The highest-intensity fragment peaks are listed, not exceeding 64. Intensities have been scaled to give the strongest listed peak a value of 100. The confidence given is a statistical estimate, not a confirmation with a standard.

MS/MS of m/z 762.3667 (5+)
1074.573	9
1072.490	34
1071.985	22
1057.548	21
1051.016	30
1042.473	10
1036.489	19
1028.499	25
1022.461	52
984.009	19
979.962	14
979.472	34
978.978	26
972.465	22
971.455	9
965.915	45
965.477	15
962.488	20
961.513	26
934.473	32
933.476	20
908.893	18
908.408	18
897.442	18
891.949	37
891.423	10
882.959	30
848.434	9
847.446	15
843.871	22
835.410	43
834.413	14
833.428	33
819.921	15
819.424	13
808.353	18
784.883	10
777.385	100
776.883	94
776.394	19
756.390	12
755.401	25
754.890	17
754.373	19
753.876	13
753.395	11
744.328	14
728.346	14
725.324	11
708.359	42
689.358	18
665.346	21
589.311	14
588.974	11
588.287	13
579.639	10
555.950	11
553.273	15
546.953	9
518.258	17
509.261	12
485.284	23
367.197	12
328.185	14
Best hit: TFLRENFEHIQHIVIDEAQNFRTEDGDWYGK, fairly confident, 90%
Modifications: none
Elemental formula: C171H247N47O53
Calculated monoisotopic mass: 3806.8077 Da
Share of listed intensity explained: 47%
Backbone bonds with an ion: 12 of 30
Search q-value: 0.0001
Organism: Homo sapiens
Order taken from the database: T1-Q11, N20-D25, G26-D27, Y29-K31
Peak annotations: 328.185 [int(VID)] | 367.197 [y3+] | 518.258 [b12+++] | 553.273 [y4+] | 555.950 [b13+++] | 588.974 [b14+++] | 589.311 [b14+++ 13C] | 708.359 [b11++] | 725.324 [y6+] | 744.328 [y12++] | 776.883 [b12++] | 777.385 [b12++ 13C] | 808.353 [y13++] | 833.428 [b13++] | 843.871 [y14++] | 882.959 [b14++] | 891.423 [b7-NH3+] | 908.408 [y15++] | 965.915 [y16++] | 1022.461 [y17++] | 1028.499 [b25+++] | 1071.985 [y18++] | 1072.490 [y18++ 13C]

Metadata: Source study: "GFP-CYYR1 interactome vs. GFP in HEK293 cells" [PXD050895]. Sample origin: Homo sapiens. Sample conditions: strain: HEK293; material: cell lysate; extract: GFP-Trap affinity pull-down. The protein sample was treated with trypsin for digestion. Peptides were fragmented with HCD and the spectra were recorded on Q Exactive HF-X.